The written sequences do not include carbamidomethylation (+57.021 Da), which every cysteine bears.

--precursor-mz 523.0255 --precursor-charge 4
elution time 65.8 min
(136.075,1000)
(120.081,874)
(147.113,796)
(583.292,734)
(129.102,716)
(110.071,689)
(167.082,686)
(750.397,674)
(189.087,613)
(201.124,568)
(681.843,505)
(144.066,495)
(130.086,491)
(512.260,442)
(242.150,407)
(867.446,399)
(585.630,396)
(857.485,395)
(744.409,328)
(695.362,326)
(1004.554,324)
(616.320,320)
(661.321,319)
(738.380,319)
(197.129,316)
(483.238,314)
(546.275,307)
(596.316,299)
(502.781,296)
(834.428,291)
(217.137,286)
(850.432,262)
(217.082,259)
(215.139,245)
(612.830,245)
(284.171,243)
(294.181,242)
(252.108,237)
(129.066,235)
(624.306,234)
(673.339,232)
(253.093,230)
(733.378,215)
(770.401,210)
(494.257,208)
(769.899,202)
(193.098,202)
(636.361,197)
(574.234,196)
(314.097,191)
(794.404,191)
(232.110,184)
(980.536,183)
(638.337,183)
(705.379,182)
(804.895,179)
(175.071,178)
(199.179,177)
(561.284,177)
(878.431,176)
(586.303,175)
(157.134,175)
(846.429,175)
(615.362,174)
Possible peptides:
* QMLQLLMNHLANVANNHK | 98%
Modifications: none; Calculated monoisotopic mass: 2088.0721 Da; Cleavages seen: 10 of 17; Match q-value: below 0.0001; Order not fixed by the main ion series: Q1-L5, N8-H9, A11-V13
What each peak is:
ion	m/z
y1	147.113
y2	284.171
y4	512.260
y5	583.292
y8	867.446
y9	980.536
y11²⁺	616.320
y12²⁺	681.843
y13²⁺	738.380
b15²⁺	846.429
y1-H2O	129.102
y1-NH3	130.086
y8-NH3	850.432
b4-H2O	483.238
b5-H2O	596.316
b9-H2O²⁺	546.275
b11-H2O²⁺	638.337
b12-H2O²⁺	695.362
a2	232.110
imm. H	110.071

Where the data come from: The study's record names Homo sapiens and Mus musculus. The proteins underwent trypsin digestion. Fragmentation: HCD.